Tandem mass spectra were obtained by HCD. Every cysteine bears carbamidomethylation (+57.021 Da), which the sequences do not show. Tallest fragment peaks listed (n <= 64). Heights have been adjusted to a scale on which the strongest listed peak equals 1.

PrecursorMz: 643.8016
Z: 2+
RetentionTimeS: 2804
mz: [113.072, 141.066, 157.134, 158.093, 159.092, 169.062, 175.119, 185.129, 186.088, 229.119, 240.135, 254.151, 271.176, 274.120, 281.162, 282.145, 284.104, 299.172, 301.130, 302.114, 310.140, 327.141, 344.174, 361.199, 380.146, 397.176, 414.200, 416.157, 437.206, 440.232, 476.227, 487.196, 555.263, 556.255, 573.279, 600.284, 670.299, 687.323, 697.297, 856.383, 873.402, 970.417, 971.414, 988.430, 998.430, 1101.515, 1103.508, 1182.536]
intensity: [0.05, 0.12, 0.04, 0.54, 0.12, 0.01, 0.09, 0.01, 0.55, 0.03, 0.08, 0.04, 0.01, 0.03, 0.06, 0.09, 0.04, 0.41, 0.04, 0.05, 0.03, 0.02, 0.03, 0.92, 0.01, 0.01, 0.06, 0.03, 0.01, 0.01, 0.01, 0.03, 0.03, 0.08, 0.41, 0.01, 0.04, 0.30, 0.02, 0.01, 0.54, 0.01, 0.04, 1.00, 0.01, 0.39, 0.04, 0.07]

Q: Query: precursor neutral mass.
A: Subtract 1.00728 from the m/z and multiply the result by 2: 1285.589 Da.

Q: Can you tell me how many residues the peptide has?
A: Length: 10 residues.

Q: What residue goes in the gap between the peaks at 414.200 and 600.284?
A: The interval measures 186.084 and matches tryptophan (W), residue mass 186.079.

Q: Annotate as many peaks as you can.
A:
175.119 → y1
361.199 → y2
476.227 → y3
573.279 → y4
687.323 → y5
873.402 → y6
437.206 → y6++
988.430 → y7
1101.515 → y8
186.088 → b2
299.172 → b3
414.200 → b4
600.284 → b5
344.174 → y2-NH3
555.263 → y4-H2O
556.255 → y4-NH3
670.299 → y5-NH3
856.383 → y6-NH3
970.417 → y7-H2O
169.062 → b2-NH3
281.162 → b3-H2O
282.145 → b3-NH3
397.176 → b4-NH3
697.297 → b6-NH3
158.093 → a2
271.176 → a3
157.134 → internal-AI-CO
185.129 → internal-AI
229.119 → internal-ID
274.120 → internal-DW-CO
301.130 → internal-WN
302.114 → internal-DW
416.157 → internal-DWN
159.092 → imm. W

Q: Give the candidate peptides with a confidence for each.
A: NAIDWNPDWR (prob. 0.99)